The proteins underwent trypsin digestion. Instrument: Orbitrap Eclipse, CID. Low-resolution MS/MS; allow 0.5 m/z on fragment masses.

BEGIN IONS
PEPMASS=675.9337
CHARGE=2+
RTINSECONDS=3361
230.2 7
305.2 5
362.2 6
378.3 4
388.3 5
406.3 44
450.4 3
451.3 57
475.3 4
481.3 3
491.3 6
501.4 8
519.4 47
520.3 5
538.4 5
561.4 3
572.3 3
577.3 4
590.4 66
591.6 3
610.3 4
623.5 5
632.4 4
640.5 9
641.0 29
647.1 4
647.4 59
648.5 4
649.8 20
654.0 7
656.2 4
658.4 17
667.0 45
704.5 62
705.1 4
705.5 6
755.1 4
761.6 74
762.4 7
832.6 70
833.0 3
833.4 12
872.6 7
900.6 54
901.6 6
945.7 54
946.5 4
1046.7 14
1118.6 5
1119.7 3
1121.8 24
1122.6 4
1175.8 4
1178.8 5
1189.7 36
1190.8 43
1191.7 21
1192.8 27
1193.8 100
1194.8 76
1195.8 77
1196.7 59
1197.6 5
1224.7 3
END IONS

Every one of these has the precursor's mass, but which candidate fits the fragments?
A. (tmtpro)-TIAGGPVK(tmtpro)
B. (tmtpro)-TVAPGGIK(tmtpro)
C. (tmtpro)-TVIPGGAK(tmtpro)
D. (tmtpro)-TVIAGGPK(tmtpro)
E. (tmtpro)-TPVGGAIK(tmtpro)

Answer: A ((tmtpro)-TIAGGPVK(tmtpro)).

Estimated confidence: 0.99
Peak annotations:
a1: 378.3
b1: 406.3
y1: 451.3
a2: 491.3
b2-18: 501.4
b2: 519.4
b2 isotope: 520.3
b3-18: 572.3
b3: 590.4
b3 isotope: 591.6
y3 or b4: 647.4
prec-18^2: 667.0
y4: 704.5
y5: 761.6
y5 isotope: 762.4
y6: 832.6
a7: 872.6
b7: 900.6
b7 isotope: 901.6
y7: 945.7
y7 isotope: 946.5